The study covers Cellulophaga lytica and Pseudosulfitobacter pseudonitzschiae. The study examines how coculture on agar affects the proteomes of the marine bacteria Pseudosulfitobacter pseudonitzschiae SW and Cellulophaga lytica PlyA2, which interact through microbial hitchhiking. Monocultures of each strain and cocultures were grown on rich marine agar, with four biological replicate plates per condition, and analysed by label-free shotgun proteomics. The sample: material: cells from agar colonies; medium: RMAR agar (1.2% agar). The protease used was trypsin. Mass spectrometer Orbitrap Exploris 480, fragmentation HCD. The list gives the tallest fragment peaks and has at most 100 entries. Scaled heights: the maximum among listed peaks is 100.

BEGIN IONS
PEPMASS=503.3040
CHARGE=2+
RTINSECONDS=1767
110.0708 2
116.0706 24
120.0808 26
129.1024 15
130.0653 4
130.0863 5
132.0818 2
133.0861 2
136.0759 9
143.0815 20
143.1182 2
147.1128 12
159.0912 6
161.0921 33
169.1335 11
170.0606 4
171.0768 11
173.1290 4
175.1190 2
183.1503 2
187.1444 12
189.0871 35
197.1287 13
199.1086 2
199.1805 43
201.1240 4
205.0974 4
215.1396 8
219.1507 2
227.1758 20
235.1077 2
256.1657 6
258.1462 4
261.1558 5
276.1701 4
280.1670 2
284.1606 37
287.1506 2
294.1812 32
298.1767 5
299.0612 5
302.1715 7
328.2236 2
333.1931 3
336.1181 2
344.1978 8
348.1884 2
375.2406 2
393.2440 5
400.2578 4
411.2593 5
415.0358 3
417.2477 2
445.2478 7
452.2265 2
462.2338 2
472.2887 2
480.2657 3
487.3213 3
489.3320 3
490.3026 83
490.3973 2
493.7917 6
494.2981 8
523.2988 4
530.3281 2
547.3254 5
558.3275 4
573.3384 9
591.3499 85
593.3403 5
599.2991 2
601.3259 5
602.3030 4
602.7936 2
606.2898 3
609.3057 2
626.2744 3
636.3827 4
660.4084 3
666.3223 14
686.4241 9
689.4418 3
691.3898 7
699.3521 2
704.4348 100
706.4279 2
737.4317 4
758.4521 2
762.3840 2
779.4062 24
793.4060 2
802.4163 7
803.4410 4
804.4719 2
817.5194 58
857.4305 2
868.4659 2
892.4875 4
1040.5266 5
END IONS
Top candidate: STIITPVFK, probability 99%
PTMs: none
Chemical formula: C48H80N10O13
From protein: UPF0246 protein Celly_0562 (Celly_0562, F0RAK4)
Taxon: Cellulophaga lytica
Precursor neutral mass: 1004.593 Da
Order not shown by the fragments: S1-T2, P6-V7
Peak annotations: 120.0808 [immonium F], 129.1024 [y1-H2O], 130.0863 [y1-NH3], 147.1128 [y1], 161.0921 [a2], 169.1335 [PV-CO internal], 171.0768 [b2-H2O], 187.1444 [TI-CO internal], 189.0871 [b2], 197.1287 [PV internal], 199.1086 [TP internal], 199.1805 [II-CO internal], 215.1396 [TI internal], 227.1758 [II internal], 276.1701 [y2-H2O], 280.1670 [TPV-H2O internal], 284.1606 [b3-H2O], 294.1812 [y2], 298.1767 [TPV internal], 302.1715 [b3], 328.2236 [TII internal], 344.1978 [PVF internal], 375.2406 [y3-H2O], 400.2578 [y7-H2O²⁺], 411.2593 [ITPV internal], 445.2478 [TPVF internal], 472.2887 [y4-H2O], 490.3026 [y4], 494.2981 [p-H2O²⁺], 573.3384 [y5-H2O], 591.3499 [y5], 686.4241 [y6-H2O], 704.4348 [y6], 817.5194 [y7]